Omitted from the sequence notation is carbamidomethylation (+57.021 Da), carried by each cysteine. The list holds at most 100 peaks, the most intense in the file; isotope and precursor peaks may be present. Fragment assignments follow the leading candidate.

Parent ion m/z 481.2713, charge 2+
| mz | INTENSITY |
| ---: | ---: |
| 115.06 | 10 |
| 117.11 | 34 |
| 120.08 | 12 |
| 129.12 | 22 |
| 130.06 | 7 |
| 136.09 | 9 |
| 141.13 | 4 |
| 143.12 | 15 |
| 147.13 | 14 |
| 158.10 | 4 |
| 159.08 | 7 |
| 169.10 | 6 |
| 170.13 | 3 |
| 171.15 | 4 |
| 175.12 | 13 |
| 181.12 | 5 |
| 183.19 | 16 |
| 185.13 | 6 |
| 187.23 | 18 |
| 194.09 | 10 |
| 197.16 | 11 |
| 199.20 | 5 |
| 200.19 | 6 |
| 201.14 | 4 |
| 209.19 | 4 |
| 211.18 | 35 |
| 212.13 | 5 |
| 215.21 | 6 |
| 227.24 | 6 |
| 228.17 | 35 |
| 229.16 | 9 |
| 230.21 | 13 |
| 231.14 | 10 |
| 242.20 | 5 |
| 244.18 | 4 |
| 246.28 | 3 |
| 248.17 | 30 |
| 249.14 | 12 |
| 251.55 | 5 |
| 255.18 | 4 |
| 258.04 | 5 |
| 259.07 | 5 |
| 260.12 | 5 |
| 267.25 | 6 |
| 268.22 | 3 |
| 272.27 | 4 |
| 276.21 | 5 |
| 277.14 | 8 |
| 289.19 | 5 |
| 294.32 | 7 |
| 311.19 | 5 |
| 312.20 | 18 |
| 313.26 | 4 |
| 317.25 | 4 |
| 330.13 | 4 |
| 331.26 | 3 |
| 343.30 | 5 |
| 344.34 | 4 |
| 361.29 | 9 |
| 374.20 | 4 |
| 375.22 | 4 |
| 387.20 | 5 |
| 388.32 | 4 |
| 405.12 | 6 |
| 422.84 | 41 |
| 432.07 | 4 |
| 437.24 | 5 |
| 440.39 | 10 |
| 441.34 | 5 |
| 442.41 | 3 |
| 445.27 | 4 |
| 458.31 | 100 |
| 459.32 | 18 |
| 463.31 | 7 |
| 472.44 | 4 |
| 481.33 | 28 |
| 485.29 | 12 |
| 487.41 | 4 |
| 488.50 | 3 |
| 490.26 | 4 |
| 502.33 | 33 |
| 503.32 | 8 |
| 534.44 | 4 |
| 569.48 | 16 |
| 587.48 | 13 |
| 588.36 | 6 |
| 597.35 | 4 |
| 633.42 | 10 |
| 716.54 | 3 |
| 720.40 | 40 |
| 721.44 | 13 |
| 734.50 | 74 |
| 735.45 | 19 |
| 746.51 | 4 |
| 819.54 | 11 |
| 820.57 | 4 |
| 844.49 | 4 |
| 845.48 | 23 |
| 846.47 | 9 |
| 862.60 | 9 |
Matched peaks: F immonium at 120.08, y_1-18 at 129.12, y_1 at 147.13, a_2 at 200.19, b_2-17 at 211.18, b_2 at 228.17, y_2-18 at 242.20, y_3-18 at 343.30, y_3 at 361.29, y_4 at 458.31, y_4 isotope at 459.32, y_5 at 587.48, y_5 isotope at 588.36, y_6 at 734.50, y_6 isotope at 735.45
Suggested sequence: NIFEPTIK - confident
PTMs: none; Mass error: +0.0 ppm; Intensity explained: 33%; Bonds covered: 5 of 7; Protein match: DNA gyrase subunit B (gyrB, P57126); Location: 657-664

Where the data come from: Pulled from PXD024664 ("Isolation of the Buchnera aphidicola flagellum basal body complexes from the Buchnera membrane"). Sample organism: Buchnera aphidicola str. APS (Acyrthosiphon pisum). Tests a procedure to isolate flagellum basal body complexes from the membrane of the aphid endosymbiont Buchnera aphidicola. Samples were taken at five successive purification steps (lysate, pH 10, first spin, third spin, final pellet) and analysed by proteomics to follow the enrichment of flagellum-related proteins. Experimental condition: strain: APS (symbiont of Acyrthosiphon pisum); material: Buchnera cells isolated from pea aphids; host: Acyrthosiphon pisum line LSR1, 4th instar. Enzyme: trypsin. Acquisition instrument: Orbitrap Fusion. Fragment masses are of low resolution, good to about 0.5 m/z.